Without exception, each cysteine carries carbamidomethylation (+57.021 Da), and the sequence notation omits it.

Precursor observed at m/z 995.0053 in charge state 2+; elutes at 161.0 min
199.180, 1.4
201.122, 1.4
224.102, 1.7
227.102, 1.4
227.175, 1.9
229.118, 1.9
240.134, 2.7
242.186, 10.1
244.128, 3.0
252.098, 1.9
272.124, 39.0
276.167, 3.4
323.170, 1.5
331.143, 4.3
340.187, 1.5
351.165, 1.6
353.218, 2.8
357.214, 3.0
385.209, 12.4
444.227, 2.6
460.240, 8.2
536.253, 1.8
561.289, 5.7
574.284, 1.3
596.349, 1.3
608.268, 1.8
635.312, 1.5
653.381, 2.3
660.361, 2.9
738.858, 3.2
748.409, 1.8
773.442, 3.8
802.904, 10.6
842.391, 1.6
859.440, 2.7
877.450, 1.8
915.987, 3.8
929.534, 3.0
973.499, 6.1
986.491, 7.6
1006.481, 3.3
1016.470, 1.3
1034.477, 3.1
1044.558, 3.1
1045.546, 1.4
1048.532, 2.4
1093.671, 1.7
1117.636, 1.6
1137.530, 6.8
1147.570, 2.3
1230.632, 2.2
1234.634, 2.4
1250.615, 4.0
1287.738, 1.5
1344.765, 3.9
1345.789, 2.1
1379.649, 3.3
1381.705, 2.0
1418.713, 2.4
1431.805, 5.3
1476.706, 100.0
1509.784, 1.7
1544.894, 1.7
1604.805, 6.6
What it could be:
1. [+43.0058]-DILKPEIMEEIVMETR (99%)
Modified residues: carbamylation on the N-terminus | Precursor mass error: +0.1 ppm | Bond coverage: 13 of 15 | Organism: Homo sapiens
Peak identities: 199.18 (int. IL-CO) | 227.10 (int. PE) | 227.18 (int. IL) | 242.19 (int. LK) | 244.13 (a2) | 272.12 (b2) | 276.17 (y2) | 340.19 (int. PEI) | 357.21 (a3) | 385.21 (b3) | 536.25 (y4) | 635.31 (y5) | 738.86 (y12 2+) | 748.41 (y6) | 802.90 (y13 2+) | 859.44 (y14 2+) | 877.45 (y7) | 915.99 (y15 2+) | 986.49 (parent-NH3 2+) | 1006.48 (y8) | 1137.53 (y9) | 1250.62 (y10) | 1379.65 (y11) | 1476.71 (y12) | 1604.81 (y13)

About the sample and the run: The sample is from Homo sapiens. Sample details: run type: fraction series; material: cell lysate tryptic digest; method: 2D SCX-RP UHPLC-MS/MS, long gradients; fraction: SCX 20 mM salt step. The peptides come from proteins digested with trypsin. Dissociation method: HCD.